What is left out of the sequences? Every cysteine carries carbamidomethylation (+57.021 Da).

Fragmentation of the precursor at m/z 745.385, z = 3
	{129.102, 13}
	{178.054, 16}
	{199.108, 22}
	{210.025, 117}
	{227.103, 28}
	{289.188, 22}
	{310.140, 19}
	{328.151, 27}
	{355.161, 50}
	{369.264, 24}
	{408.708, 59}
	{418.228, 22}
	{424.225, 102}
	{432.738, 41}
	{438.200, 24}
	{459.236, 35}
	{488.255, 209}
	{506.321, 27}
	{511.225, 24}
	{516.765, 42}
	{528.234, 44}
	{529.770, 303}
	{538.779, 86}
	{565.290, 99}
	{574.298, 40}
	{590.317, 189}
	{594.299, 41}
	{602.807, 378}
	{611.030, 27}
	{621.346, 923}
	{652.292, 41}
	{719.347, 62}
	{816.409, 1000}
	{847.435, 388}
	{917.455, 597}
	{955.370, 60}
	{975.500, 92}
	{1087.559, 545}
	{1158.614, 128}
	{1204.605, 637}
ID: VIRHDPEQTAGITPETAEAAK
Assignment confidence: 0.99
Modified residues: none | Share of listed intensity explained: 94% | Bond coverage: 14 of 20 | Source protein: Uncharacterized protein (CHLRE_10g418450v5, A0A2K3D902) | Location: 32-52 | Species: Chlamydomonas reinhardtii | Measured neutral mass: 2233.133 Da | Order not fixed by the main ion series: V1-R3, P6-E7, T16-A17, A19-K21
Annotation: 816.409 [y8+] | 621.346 [b5+] | 1204.605 [b11+] | 917.455 [y9+] | 1087.559 [y11+] | 847.435 [b7+] | 602.807 [b11++] | 529.770 [b9-H2O++] | 488.255 [b8++] | 590.317 [y6+] | 1158.614 [y12+] | 424.225 [b7++] | 565.290 [b10-H2O++] | 975.500 [b8+] | 538.779 [b9++] | 719.347 [y7+] | 408.708 [y8++] | 355.161 [int(PEQ)] | 528.234 [int(PETAE)] | 594.299 [b11-NH3++] | 574.298 [b10++] | 459.236 [y9++] | 227.103 [int(PE)] | 328.151 [int(TPE)] | 506.321 [b4+] | 369.264 [b3+] | 199.108 [int(TP)] | 289.188 [y3+] | 418.228 [y4+] | 310.140 [int(TPE-H2O)] | 129.102 [y1-H2O+]

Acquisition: Sampled organism(s): Chlamydomonas reinhardtii. Enzyme: trypsin. Measurements were performed with Q Exactive HF as the instrument.